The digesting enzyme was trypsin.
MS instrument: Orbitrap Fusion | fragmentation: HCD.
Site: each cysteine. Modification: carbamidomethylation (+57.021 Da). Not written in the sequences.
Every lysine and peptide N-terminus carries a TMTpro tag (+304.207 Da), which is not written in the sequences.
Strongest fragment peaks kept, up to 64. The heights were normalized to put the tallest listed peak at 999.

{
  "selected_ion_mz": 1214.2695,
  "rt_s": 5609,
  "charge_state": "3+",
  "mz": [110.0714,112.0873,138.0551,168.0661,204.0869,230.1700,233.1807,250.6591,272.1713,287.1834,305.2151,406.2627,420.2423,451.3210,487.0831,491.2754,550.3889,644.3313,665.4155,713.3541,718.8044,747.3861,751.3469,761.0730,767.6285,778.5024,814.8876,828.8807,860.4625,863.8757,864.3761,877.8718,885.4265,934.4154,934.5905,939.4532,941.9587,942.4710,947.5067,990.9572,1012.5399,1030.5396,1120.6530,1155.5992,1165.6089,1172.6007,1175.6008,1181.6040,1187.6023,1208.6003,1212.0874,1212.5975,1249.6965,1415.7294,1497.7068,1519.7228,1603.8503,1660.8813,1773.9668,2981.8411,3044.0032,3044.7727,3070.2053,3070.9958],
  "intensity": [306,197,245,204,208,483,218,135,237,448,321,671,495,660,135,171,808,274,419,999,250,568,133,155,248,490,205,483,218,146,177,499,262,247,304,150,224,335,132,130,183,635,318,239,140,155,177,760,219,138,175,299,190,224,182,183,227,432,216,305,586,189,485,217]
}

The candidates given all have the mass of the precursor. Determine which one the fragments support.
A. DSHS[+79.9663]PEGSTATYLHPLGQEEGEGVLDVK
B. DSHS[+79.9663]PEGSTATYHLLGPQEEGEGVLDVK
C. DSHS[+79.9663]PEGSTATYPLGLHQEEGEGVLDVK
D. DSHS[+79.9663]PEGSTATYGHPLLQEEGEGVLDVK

Candidate B. b and y ion matches: 13 for A, 16 for B, 11 for C and 11 for D.

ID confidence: 0.98
Annotation: 110.0714 is imm H; 305.2151 is whole tag; 420.2423 is b1; 451.3210 is y1; 550.3889 is y2; 644.3313 is b3; 665.4155 is y3; 713.3541 is b4-H3PO4; 718.8044 is b11-H2O 2+; 778.5024 is y4; 828.8807 is b13-H3PO4 2+; 877.8718 is b13 2+; 885.4265 is b14-H3PO4 2+; 934.4154 is b14 2+; 934.5905 is y6; 939.4532 is b6-H3PO4; 941.9587 is b15-H3PO4 2+; 990.9572 is b15 2+; 1120.6530 is y8; 1181.6040 is prec-H3PO4 3+; 1212.0874 is b20-H3PO4 2+; 1212.5975 is b20-H3PO4 2+ 13C; 1249.6965 is y9; 1415.7294 is y24 2+; 1603.8503 is y12; 1660.8813 is y13; 1773.9668 is y14